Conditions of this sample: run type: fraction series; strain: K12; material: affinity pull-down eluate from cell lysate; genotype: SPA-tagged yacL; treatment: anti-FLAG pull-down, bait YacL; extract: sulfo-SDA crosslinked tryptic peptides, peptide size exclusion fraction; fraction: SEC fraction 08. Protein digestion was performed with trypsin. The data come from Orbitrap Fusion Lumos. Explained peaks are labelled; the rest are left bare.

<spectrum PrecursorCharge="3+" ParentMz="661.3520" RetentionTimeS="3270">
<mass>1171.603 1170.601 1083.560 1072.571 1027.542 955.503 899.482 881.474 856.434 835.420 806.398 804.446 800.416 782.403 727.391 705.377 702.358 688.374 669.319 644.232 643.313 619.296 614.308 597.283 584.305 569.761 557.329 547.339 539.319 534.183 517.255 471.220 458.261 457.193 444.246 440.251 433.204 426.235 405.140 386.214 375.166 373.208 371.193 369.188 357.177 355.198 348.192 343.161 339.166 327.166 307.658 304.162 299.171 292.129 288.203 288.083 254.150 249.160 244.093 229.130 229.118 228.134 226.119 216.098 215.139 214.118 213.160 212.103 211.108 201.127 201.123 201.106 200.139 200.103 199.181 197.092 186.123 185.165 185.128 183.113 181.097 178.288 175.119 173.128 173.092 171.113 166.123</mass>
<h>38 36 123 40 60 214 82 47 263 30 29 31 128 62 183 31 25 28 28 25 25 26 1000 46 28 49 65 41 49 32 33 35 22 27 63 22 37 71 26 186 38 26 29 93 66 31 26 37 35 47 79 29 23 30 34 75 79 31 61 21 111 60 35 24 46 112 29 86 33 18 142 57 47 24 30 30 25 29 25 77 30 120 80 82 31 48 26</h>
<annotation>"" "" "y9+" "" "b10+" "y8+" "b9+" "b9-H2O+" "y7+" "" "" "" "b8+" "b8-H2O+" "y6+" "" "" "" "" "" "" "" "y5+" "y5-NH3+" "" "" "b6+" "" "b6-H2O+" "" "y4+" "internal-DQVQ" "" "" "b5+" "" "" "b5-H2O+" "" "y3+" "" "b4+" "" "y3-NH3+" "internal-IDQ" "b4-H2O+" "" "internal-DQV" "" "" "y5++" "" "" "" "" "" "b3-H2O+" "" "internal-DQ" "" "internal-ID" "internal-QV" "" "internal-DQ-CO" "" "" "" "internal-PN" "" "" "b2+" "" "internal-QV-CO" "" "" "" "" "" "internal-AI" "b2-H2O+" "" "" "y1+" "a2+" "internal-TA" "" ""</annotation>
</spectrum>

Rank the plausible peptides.
VTATAIDQVQVELPMPNR
Confidence in the match: very high

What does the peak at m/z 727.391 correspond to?
The ion y6+ gives the peak at m/z 727.391; it corresponds to the last 6 residues (LPMPNR), charge 1+.